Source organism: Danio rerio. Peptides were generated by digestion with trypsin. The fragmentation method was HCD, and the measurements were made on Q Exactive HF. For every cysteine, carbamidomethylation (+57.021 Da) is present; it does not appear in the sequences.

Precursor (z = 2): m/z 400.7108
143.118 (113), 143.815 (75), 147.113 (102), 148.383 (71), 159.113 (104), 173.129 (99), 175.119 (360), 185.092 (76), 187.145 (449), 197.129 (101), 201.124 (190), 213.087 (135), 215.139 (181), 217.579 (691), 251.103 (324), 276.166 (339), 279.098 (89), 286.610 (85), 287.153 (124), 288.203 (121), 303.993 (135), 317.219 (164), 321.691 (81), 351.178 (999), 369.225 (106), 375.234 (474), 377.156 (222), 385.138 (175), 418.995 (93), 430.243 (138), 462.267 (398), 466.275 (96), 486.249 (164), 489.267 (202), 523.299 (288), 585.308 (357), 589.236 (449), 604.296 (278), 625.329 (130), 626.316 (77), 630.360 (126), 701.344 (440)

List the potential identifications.
VPDGDLGK
Est. probability: 98%

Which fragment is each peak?
147.113 [y1], 197.129 [b2], 317.219 [y3], 351.178 [y7(2+)], 385.138 [int(PDGD)], 489.267 [y5], 604.296 [y6], 701.344 [y7]

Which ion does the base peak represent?
m/z 351.178 is due to y7(2+), that is, the last 7 residues (PDGDLGK), charge 2+.

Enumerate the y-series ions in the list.
y1, y3, y5, y6 and y7.

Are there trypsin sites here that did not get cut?
No missed sites.